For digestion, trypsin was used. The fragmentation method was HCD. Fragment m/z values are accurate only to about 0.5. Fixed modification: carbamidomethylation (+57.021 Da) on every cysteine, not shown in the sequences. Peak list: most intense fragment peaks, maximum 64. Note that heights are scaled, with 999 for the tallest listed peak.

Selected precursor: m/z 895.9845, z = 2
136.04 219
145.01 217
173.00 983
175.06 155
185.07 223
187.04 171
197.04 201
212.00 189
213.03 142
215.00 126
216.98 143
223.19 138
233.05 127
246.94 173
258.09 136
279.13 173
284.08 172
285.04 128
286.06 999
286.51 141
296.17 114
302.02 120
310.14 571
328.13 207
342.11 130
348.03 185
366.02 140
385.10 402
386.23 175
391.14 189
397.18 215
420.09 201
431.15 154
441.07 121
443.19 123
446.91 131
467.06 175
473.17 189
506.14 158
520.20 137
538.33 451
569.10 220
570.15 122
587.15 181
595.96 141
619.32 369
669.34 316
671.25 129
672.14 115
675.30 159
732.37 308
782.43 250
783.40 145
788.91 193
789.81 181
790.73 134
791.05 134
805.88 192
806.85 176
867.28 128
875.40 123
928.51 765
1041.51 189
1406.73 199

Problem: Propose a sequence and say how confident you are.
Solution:
1. [Carbamyl]-EIVDSYLPVILDMIK - highly likely

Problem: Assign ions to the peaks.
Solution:
ion	m/z
imm(Y)	136.04
a1	145.01
b1	173.00
a2	258.09
b2	286.06
b3	385.10
y3	391.14
y4	506.14
b5	587.15
y5	619.32
y6	732.37
y8	928.51
y9 or b9-18	1041.51
y12	1406.73

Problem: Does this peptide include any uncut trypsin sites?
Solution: None.

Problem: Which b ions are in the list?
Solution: b1, b2, b3 and b5.